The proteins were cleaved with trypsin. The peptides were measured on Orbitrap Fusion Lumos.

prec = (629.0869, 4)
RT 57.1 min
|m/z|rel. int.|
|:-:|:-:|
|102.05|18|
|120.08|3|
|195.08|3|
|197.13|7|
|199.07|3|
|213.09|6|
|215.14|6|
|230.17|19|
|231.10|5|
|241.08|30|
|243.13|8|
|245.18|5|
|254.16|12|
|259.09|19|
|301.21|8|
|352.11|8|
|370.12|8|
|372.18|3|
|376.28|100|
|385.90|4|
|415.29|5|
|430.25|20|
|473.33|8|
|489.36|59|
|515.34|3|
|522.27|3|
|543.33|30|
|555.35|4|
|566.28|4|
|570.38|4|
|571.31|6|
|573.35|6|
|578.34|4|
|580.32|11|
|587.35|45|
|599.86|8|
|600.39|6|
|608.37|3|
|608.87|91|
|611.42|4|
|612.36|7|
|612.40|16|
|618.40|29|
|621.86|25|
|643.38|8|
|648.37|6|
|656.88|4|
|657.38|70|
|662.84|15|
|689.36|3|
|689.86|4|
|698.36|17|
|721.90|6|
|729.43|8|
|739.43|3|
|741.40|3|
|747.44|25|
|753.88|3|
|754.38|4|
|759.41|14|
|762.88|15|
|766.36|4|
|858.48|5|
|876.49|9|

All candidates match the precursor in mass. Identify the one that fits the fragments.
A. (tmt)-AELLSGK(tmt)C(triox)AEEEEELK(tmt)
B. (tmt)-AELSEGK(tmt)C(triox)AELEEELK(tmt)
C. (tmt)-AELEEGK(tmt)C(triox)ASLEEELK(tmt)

Which one? B, (tmt)-AELSEGK(tmt)C(triox)AELEEELK(tmt).

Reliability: 90%
What each peak is:
  102.05 E immonium
  215.14 internal EL-CO
  230.17 tag ion
  231.10 internal EE-CO
  241.08 internal EE-H2O
  243.13 internal EL
  245.18 y2(2+)
  259.09 internal EE
  301.21 b1
  372.18 internal ELE
  376.28 y1
  415.29 internal GK(tmt)
  430.25 b2
  489.36 y2
  515.34 a3
  543.33 b3
  566.28 internal GK(tmt)C(triox)
  578.34 b7-H2O(2+)
  587.35 b7(2+)
  600.39 y3-H2O
  612.36 b4-H2O
  618.40 y3
  662.84 b8(2+)
  689.36 b9-H2O(2+)
  689.86 b9-H2O(2+) M+1
  698.36 b9(2+)
  729.43 y4-H2O
  741.40 b5-H2O
  747.44 y4
  753.88 b10-H2O(2+)
  754.38 b10-H2O(2+) M+1
  759.41 b5
  762.88 b10(2+)
  858.48 y5-H2O
  876.49 y5